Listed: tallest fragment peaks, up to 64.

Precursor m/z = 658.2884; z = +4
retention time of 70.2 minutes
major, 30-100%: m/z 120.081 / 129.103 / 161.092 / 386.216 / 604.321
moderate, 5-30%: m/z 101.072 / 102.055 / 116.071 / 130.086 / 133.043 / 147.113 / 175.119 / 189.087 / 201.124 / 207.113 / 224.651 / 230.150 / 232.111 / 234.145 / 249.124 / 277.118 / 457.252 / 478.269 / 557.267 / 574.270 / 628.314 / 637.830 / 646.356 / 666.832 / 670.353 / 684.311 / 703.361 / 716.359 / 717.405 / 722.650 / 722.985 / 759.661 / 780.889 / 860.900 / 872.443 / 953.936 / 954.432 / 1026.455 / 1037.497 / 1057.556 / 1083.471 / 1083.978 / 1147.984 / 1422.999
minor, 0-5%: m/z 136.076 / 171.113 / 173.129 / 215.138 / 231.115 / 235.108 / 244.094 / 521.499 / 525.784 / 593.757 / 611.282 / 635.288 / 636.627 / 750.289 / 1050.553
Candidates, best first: {"TSFEDGSGEC[+57.0215]EVFC[+57.0215]KNHPAPFSK": "99%"}
Modifications: carbamidomethylation on C10 and carbamidomethylation on C14
Molecular formula: C113H164N30O39S2
Monoisotopic mass: 2629.1213 Da
Precursor error: +1.2 ppm
Matched intensity: 48%
Backbone bonds with an ion: 13 of 22
Protein: Heat shock 70 kDa protein 4L (HSPA4L, O95757)
Taxon: Homo sapiens
Measured neutral mass: 2629.124 Da
Identified fragments: 120.081 is imm(F); 129.103 is y1-H2O; 161.092 is a2; 189.087 is b2; 860.900 is y14 2+; 666.832 is y11 2+; 102.055 is imm(E); 722.985 is y19 3+ isotope; 646.356 is y6; 147.113 is y1; 478.269 is y4; 954.432 is y16 2+ isotope; 684.311 is y18 3+; 574.270 is y14 3+; 722.650 is y19 3+; 780.889 is y13 2+; 1083.471 is y19 2+; 133.043 is imm(C(cam)); 716.359 is y12 2+; 953.936 is y16 2+; 234.145 is y2; 1147.984 is y20 2+; 130.086 is y1-NH3

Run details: Species sampled: Homo sapiens. Sample details: strain: K562; material: cytoplasmic fraction; extract: total protein; method: nanoLC-MS/MS Q Exactive Plus, data-dependent. Proteins were proteolysed with trypsin. The fragments were produced by HCD.